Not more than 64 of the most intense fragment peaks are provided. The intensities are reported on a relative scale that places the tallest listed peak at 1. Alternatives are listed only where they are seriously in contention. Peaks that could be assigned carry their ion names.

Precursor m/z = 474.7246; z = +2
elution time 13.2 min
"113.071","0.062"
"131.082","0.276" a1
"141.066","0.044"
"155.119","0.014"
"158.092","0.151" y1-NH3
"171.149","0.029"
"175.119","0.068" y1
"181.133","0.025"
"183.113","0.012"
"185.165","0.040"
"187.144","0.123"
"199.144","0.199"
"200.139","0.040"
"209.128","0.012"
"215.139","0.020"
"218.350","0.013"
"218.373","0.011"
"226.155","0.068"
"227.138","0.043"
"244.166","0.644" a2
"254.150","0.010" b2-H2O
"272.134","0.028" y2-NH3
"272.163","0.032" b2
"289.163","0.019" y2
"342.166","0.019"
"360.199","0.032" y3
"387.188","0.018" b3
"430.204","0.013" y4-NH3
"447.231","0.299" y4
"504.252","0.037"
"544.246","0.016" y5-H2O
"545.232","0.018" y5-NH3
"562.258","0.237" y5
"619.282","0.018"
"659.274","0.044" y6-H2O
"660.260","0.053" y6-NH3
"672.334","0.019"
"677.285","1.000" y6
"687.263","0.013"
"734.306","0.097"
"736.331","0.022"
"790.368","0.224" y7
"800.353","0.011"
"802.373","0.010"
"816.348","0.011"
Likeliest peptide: (cam)-TLDDSANR
Estimated confidence: 85%
Competing matches: nothing close
Molecular formula: C36H61N13O17
Calculated mass: 947.4308 Da
Mass error: +4.0 ppm
Bond coverage: 7 of 7
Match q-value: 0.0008
From protein: Adenylosuccinate lyase (ADSL, P30566)
Protein positions: 330-337
Protein's organism: Homo sapiens
Neutral mass: 947.435 Da
Order not fixed by the main ion series: none

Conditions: The biological material was derived from Homo sapiens. Protein cleavage by trypsin. Instrument: Q Exactive (fragmentation by HCD).